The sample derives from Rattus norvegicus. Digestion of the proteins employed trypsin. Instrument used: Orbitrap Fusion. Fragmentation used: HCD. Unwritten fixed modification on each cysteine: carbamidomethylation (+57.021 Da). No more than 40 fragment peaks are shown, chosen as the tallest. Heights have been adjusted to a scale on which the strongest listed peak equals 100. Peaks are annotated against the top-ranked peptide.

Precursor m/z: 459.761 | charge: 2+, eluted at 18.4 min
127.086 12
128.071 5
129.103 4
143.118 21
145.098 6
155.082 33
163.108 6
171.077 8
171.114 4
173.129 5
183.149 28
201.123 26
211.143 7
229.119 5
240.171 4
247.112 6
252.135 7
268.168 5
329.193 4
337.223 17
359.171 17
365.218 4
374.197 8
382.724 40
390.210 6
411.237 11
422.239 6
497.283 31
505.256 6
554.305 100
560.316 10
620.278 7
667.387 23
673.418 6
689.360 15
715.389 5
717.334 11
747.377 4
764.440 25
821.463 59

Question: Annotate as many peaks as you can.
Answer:
| m/z | ion |
|---|---|
| 127.09 | a2 |
| 143.12 | IG-CO internal |
| 155.08 | b2 |
| 171.11 | IG internal |
| 183.15 | PI-CO internal |
| 211.14 | PI internal |
| 252.14 | b3 |
| 268.17 | GPI internal |
| 329.19 | y3 |
| 337.22 | a4 |
| 365.22 | b4 |
| 382.72 | y8^2+ |
| 411.24 | y9^2+ |
| 422.24 | b5 |
| 497.28 | y5 |
| 554.31 | y6 |
| 667.39 | y7 |
| 764.44 | y8 |
| 821.46 | y9 |

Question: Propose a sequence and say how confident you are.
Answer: PGPIGPAGPR
Posterior probability: 0.99